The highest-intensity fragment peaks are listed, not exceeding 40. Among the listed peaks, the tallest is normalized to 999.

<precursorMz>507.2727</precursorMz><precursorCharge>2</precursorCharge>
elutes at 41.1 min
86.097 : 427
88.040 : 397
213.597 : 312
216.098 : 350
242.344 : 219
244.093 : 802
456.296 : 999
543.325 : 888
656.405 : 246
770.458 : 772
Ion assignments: y4 at 456.296 | y5 +S at 543.325 | y6 +L at 656.405 | y7 +N at 770.458 | b2 +NE at 244.093 | a2 at 216.098 | immonium L/I at 86.097
Likeliest peptide: NENLSPLAR
How sure: confident, 99%
Lower-ranked matches: none
Mods: none
Molecular formula: C42H72N14O15
Calculated monoisotopic mass: 1012.5302 Da
Error: +0.7 ppm
Intensity explained: 83%
Backbone bonds with an ion: 4 of 8
Source protein: Glycine--tRNA ligase (NMQ05_16380, A0ACD4B4R8)
Order not shown by the fragments: N1-E2, P6-R9

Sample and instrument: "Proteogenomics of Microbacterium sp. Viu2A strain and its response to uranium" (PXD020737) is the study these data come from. Species: Microbacterium sp. enzyme=trypsin. Instrument = Q Exactive HF.